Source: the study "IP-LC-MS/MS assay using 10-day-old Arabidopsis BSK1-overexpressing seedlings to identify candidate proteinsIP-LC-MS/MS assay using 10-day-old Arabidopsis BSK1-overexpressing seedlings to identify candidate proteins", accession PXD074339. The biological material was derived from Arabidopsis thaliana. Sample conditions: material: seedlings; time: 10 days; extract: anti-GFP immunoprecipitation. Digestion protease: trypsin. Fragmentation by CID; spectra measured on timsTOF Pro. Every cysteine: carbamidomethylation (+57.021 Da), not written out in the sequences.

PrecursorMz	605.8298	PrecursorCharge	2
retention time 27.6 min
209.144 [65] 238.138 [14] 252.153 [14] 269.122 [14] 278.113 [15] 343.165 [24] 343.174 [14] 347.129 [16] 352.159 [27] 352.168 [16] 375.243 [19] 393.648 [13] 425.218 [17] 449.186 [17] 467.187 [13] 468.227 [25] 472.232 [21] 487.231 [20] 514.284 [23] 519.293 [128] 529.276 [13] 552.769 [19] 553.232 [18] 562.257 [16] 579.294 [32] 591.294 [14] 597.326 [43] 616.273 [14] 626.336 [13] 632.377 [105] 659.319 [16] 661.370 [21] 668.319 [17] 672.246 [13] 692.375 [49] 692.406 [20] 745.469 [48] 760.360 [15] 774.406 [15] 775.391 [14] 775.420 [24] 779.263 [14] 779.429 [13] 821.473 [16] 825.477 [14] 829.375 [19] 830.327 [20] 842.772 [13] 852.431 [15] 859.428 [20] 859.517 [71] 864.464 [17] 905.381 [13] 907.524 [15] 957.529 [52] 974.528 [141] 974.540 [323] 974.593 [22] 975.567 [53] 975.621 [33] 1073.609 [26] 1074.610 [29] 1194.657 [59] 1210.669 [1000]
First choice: HVDNLISGVTR
Confidence: firm
Lower-ranked matches: n/a
Chemical formula: C51H87N17O17
Calculated monoisotopic mass: 1209.6466 Da
Cleavages seen: 7 of 10
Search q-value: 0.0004
Termini: one end was not made by the enzyme
Order taken from the database: S7-G8, V9-R11
Marked peaks: 1210.669 precursor+; 974.528 y9+; 519.293 y5+; 632.377 y6+; 859.517 y8+; 209.144 a2+; 692.375 b6+; 745.469 y7+; 597.326 precursor-NH3++; 579.294 b5+; 1074.610 y10+ M+1; 352.159 b3+; 1073.609 y10+; 343.165 internal-DNL; 375.243 y3+; 449.186 b4-NH3+; 562.257 b5-NH3+